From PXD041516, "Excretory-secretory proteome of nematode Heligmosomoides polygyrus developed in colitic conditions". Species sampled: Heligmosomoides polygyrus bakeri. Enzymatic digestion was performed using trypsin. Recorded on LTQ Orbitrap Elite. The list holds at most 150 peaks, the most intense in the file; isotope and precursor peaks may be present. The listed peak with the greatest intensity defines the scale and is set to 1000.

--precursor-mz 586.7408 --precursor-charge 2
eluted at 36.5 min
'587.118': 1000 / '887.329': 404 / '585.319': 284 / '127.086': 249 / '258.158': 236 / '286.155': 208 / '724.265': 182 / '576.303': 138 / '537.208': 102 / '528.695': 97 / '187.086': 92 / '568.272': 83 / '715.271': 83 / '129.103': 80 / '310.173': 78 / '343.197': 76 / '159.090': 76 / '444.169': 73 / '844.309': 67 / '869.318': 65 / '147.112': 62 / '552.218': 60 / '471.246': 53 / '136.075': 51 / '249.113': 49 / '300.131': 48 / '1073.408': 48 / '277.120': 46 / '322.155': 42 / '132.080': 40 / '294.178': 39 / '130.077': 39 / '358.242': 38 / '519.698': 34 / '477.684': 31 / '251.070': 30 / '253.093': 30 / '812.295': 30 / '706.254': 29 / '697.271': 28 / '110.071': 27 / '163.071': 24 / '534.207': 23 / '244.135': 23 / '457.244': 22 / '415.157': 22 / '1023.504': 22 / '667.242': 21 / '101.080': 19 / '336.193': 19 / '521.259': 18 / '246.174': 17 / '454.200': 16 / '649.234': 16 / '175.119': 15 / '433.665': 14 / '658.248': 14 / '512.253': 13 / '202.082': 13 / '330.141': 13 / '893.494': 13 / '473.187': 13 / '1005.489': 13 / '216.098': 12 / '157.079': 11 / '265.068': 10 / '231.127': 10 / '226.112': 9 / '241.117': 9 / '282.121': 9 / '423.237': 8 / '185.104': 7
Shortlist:
1. VWYGDHDHSG	99%
PTMs: none; Elemental formula: C52H65N15O17; Precursor mass error: -1.1 ppm; Share of listed intensity explained: 35%; Backbone bonds with an ion: 8 of 9; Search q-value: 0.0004; Protein match: F-BAR domain-containing protein (HPBE_LOCUS9834, A0A3P7ZEG5); Organism: Heligmosomoides polygyrus; Precursor neutral mass: 1171.467 Da; Order taken from the database: S9-G10
Explained peaks:
- 163.071: y2+
- 300.131: y3+
- 415.157: y4+
- 552.218: y5+
- 667.242: y6+
- 724.265: y7+
- 887.329: y8+
- 444.169: y8++
- 1073.408: y9+
- 537.208: y9++
- 286.155: b2+
- 282.121: y3-H2O+
- 534.207: y5-H2O+
- 649.234: y6-H2O+
- 706.254: y7-H2O+
- 869.318: y8-H2O+
- 258.158: a2+
- 253.093: int(DH)
- 110.071: imm H
- 136.075: imm Y
- 159.090: imm W